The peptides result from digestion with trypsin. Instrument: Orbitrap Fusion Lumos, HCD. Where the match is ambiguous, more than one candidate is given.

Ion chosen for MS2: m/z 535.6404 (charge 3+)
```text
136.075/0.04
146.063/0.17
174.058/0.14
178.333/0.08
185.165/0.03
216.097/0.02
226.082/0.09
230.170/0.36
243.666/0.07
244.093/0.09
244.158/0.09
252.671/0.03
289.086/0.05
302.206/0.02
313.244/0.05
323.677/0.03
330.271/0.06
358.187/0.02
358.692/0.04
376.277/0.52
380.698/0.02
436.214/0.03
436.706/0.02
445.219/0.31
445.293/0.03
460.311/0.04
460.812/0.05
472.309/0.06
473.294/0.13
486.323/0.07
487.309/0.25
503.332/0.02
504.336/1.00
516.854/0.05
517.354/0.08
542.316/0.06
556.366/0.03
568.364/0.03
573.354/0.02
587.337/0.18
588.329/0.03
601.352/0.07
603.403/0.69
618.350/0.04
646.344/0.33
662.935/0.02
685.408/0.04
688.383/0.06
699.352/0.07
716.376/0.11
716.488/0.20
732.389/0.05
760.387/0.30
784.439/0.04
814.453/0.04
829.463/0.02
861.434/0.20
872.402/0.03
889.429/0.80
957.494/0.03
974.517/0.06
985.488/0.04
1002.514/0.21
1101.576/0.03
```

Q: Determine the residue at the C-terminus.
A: K, that is, lysine.

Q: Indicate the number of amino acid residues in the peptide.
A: Peptide length = 9 residues.

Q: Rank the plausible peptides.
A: (ac)-MDK(tmt)NELVQK(tmt), 99%

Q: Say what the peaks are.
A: 146.063 (a1+); 174.058 (b1+); 216.097 (internal NE-CO); 226.082 (internal NE-H2O); 230.170 (cleaved tag); 244.093 (internal NE); 244.158 (y2-NH3++); 252.671 (y2++); 289.086 (b2+); 302.206 (y3++); 323.677 (b3++); 376.277 (y1+); 380.698 (b4++); 436.214 (b5-H2O++); 436.706 (b5-NH3++); 445.219 (b5++); 472.309 (internal K(tmt)N); 473.294 (internal DK(tmt)); 486.323 (y2-H2O+); 487.309 (y2-NH3+); 504.336 (y2+); 587.337 (internal DK(tmt)N); 601.352 (internal K(tmt)NE); 603.403 (y3+); 618.350 (a3+); 646.344 (b3+); 716.376 (internal DK(tmt)NE); 716.488 (y4+); 732.389 (a4+); 760.387 (b4+); 861.434 (a5+); 872.402 (b5-NH3+); 889.429 (b5+); 974.517 (a6+); 985.488 (b6-NH3+); 1002.514 (b6+); 1101.576 (b7+)